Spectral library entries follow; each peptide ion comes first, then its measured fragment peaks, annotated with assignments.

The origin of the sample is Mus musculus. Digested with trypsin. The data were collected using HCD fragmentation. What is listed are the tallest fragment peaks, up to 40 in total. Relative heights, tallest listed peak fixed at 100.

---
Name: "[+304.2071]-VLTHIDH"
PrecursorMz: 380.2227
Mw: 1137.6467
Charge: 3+
productMz: [144.078, 156.077, 188.647, 193.108, 195.088, 221.103, 222.087, 223.155, 225.098, 238.124, 239.114, 251.150, 253.093, 254.077, 261.127, 271.104, 305.214, 311.651, 334.187, 348.166, 352.198, 366.177, 376.288, 384.188, 394.172, 403.279, 404.282, 467.225, 489.372, 503.236, 517.367, 521.247, 533.325, 574.388, 580.309, 600.404, 604.283, 618.414, 622.294, 735.378]
RelativeIntensity: [3.2, 68.7, 7.8, 2.6, 5.2, 4.9, 2.8, 16.8, 3.7, 3.9, 19.4, 11.7, 16.8, 2.9, 25.3, 43.1, 21.5, 5.8, 3.9, 10.3, 13.6, 19.7, 29.7, 25.6, 3.1, 4.0, 100.0, 8.1, 2.6, 3.0, 37.2, 15.0, 3.0, 4.4, 3.9, 10.4, 3.5, 18.0, 9.2, 7.1]
annotation: [null, "y1", null, null, null, "internal TH-H2O", null, "internal HI-CO", null, null, "internal TH", "internal HI", "y2-H2O", null, "y4²⁺", "y2", "whole tag", "y5²⁺", "internal LTH-H2O", null, "internal LTH", "y3-H2O", "a1", "y3", null, null, "b1", "internal THID", "a2", "y4-H2O", "b2", "y4", null, null, null, "b3-H2O", "y5-H2O", "b3", "y5", "y6"]
P(correct): 99%

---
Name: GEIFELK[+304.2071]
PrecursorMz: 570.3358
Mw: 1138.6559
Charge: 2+
productMz: [120.081, 141.066, 159.076, 166.086, 187.071, 197.128, 211.108, 233.165, 249.123, 261.160, 272.160, 277.118, 300.155, 305.214, 322.140, 334.140, 349.150, 388.288, 390.202, 407.229, 435.224, 447.224, 451.320, 462.235, 463.182, 506.297, 534.292, 548.271, 548.323, 556.785, 556.835, 562.352, 564.404, 576.266, 579.379, 675.436, 678.447, 693.446, 791.531, 840.515]
RelativeIntensity: [23.3, 3.8, 8.2, 5.1, 22.0, 3.2, 4.9, 10.9, 13.5, 7.8, 4.1, 22.0, 25.3, 3.9, 19.7, 3.4, 10.5, 4.1, 8.8, 6.1, 26.7, 3.5, 100.0, 5.0, 4.9, 4.0, 13.1, 3.5, 4.5, 3.2, 10.8, 11.8, 78.8, 4.3, 37.5, 10.0, 24.1, 52.2, 3.6, 41.6]
annotation: ["imm F", null, "a2", null, "b2", null, null, "internal IF-CO", "internal FE-CO", "internal IF", "a3", "internal FE", "b3", "whole tag", null, null, null, null, "internal EIF", null, null, "b4", "y1", null, null, null, null, "a5", null, null, null, null, "y2", "b5", null, "y3-H2O", null, "y3", null, "y4"]
P(correct): 98%

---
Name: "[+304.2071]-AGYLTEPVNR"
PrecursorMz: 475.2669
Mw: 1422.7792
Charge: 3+
productMz: [136.076, 140.071, 169.134, 175.119, 185.092, 197.129, 203.103, 213.087, 215.139, 231.098, 243.145, 255.109, 272.136, 289.162, 298.176, 311.172, 376.252, 388.231, 396.733, 405.739, 433.273, 447.257, 461.256, 463.261, 468.257, 485.283, 568.342, 595.333, 596.336, 614.326, 681.426, 697.363, 709.421, 715.373, 725.358, 792.458, 810.467, 828.458, 921.501, 939.511]
RelativeIntensity: [27.6, 2.1, 5.8, 10.8, 1.9, 8.6, 7.3, 3.7, 1.8, 5.4, 20.1, 2.0, 7.0, 8.9, 2.0, 1.9, 7.0, 8.1, 6.0, 4.4, 33.1, 10.8, 2.6, 2.6, 7.7, 100.0, 21.0, 4.0, 90.7, 18.7, 3.9, 2.2, 28.4, 43.7, 2.7, 16.2, 6.5, 3.3, 1.9, 3.1]
annotation: ["imm Y", null, "internal PV-CO", "y1", null, "internal PV", "internal TE-CO", "internal TE-H2O", "internal LT", "internal TE", "y4²⁺", null, "y2-NH3", "y2", null, "internal PVN", "b1", "y3", null, null, "b2", null, null, null, "y4-NH3", "y4", "a3", null, "b3", "y5", "a4", "y6-H2O", "b4", "y6", null, "b5-H2O", "b5", "y7", "b6-H2O", "b6"]
P(correct): 99%

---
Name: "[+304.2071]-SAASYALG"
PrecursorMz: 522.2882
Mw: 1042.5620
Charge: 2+
productMz: [136.076, 151.086, 157.133, 158.092, 159.091, 168.113, 175.119, 185.128, 189.123, 196.108, 223.108, 246.156, 302.175, 311.180, 321.209, 383.706, 392.246, 409.183, 451.320, 458.308, 463.283, 492.256, 504.353, 534.321, 560.278, 587.351, 603.342, 614.382, 621.352, 688.398, 689.403, 756.421, 766.405, 784.415, 822.409, 823.411, 827.458, 829.423, 830.425, 855.453]
RelativeIntensity: [100.0, 1.8, 6.7, 2.4, 2.9, 81.5, 6.2, 4.7, 18.0, 10.9, 2.5, 1.9, 6.3, 3.3, 2.2, 6.4, 3.6, 6.3, 6.0, 2.6, 5.4, 18.4, 2.8, 15.4, 5.3, 1.8, 52.8, 3.4, 59.0, 3.1, 3.7, 6.7, 11.4, 46.3, 2.2, 2.6, 6.1, 20.2, 80.9, 72.2]
annotation: ["imm Y", null, "internal AL-CO", null, null, null, null, "internal AL", "y2", null, null, null, null, null, null, null, "b1", null, null, null, "b2", null, null, "b3", null, null, "b4-H2O", null, "b4", null, null, "a5", "b5-H2O", "b5", null, null, "a6", null, null, "b6"]
P(correct): 99%